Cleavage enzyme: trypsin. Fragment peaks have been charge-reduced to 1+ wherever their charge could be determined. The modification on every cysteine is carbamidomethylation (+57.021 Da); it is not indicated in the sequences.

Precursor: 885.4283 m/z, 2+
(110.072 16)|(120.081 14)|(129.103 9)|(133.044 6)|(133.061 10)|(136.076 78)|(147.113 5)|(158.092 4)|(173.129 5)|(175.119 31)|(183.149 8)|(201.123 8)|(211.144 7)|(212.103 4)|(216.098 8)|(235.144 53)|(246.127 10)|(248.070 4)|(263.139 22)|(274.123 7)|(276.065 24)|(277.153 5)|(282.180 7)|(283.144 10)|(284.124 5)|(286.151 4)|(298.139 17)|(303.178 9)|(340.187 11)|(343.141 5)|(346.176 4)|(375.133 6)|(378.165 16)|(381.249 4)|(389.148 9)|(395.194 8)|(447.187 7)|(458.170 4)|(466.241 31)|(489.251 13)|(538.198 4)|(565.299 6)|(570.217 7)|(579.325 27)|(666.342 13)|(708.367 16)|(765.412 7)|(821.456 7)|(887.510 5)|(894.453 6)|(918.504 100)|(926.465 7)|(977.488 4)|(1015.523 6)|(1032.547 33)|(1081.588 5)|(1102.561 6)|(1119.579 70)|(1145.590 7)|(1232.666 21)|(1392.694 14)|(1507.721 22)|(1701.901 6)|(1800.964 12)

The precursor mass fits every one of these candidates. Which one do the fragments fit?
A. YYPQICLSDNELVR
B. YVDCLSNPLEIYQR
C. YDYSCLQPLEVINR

B

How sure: 99%
Explained peaks:
* 175.119 = y1
* 303.178 = y2
* 466.241 = y3
* 579.325 = y4
* 708.367 = y5
* 821.456 = y6
* 918.504 = y7
* 1032.547 = y8
* 1119.579 = y9
* 1232.666 = y10
* 1392.694 = y11
* 1507.721 = y12
* 263.139 = b2
* 378.165 = b3
* 538.198 = b4
* 158.092 = y1-NH3
* 286.151 = y2-NH3
* 1015.523 = y8-NH3
* 1102.561 = y9-NH3
* 235.144 = a2
* 173.129 = int(LS-CO)
* 183.149 = int(PL-CO)
* 201.123 = int(LS)
* 211.144 = int(PL)
* 212.103 = int(NP)
* 246.127 = int(CL-CO)
* 248.070 = int(DC-CO)
* 274.123 = int(CL)
* 276.065 = int(DC)
* 277.153 = int(IY)
* 340.187 = int(PLE)
* 375.133 = int(VDC)
* 389.148 = int(DCL)
* 133.044 = imm(C(cam))
* 136.076 = imm(Y)